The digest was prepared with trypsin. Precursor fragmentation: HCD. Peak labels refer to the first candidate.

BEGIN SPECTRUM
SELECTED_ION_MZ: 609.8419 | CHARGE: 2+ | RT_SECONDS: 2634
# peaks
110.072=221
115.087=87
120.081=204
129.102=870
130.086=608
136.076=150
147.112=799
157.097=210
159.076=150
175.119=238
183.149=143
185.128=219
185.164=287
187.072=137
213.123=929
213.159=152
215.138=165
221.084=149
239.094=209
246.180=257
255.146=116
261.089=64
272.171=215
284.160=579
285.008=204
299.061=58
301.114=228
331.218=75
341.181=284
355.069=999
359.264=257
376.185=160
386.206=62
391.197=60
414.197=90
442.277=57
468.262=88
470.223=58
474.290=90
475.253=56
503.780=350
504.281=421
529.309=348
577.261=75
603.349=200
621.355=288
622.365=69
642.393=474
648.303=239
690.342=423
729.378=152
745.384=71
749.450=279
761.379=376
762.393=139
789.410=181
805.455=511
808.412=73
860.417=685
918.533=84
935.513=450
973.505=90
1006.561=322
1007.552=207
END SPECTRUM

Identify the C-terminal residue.
K (lysine).

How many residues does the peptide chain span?
It has 11 residues.

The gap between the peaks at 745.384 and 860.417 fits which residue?
The separation is 115.033, consistent with aspartate (D) at residue mass 115.027.

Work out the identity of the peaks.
{"y1 +K": 147.112, "y2 +V": 246.180, "y3 +I": 359.264, "y4 +D": 474.290, "y5 +F": 621.355, "y6 +K": 749.450, "y8 +GE": 935.513, "y8^2": 468.262, "y9 +A": 1006.561, "y9^2": 503.780, "b2 +(ac)-GI": 213.123, "b3 +A": 284.160, "b4 +G": 341.181, "b5 +E": 470.223, "b7 +KF": 745.384, "b8 +D": 860.417, "y1-18": 129.102, "y1-17": 130.086, "y5-18": 603.349, "a2": 185.128, "internal GE-28": 159.076, "internal IV-28": 185.164, "internal GE": 187.072, "internal IV": 213.159, "internal FDI": 376.185, "internal KFD": 391.197, "internal FDIV": 475.253, "internal KFDI": 504.281, "F immonium": 120.081}

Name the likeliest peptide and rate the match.
(ac)-GIAGEKFDIVK
Match confidence: confident, 99%

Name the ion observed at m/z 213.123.
It is b2 at m/z 213.123: the first 2 residues (GI), charge 1+.